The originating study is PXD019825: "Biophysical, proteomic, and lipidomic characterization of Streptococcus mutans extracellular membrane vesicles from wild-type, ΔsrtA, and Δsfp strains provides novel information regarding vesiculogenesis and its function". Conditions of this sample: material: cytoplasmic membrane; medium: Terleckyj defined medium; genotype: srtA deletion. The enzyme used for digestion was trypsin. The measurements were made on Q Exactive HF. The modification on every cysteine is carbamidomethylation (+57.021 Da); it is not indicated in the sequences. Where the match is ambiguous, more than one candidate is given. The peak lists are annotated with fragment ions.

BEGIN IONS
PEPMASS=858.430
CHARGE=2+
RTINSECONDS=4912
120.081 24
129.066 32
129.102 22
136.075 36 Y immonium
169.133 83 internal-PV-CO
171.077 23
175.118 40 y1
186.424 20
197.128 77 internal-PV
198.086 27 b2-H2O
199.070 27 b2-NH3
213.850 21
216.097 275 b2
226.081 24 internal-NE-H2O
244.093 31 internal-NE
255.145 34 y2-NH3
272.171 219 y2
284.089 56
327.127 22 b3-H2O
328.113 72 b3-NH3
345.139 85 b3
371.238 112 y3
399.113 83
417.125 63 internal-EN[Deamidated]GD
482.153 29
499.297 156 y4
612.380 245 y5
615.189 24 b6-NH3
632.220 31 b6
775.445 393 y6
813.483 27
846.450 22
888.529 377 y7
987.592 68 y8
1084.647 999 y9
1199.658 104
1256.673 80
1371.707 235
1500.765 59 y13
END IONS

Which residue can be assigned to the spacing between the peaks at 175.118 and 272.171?
The spacing of 97.053 matches proline (P), whose residue mass is 97.053.

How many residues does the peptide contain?
The peptide has 15 residues.

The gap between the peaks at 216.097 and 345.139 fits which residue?
Gap of 129.042 observed, consistent with residue mass 129.043 for glutamate (E).

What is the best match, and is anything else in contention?
TNEN[Deamidated]GDPVLYIQVPR
ID confidence: 0.95
Other contenders: n/a

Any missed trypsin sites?
The peptide contains none.

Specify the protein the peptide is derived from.
Dextranase (dexA, Q54443), residues 709 to 723.

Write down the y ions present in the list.
y1, y2, y3, y4, y5, y6, y7, y8, y9 and y13.

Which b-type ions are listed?
b2, b3 and b6.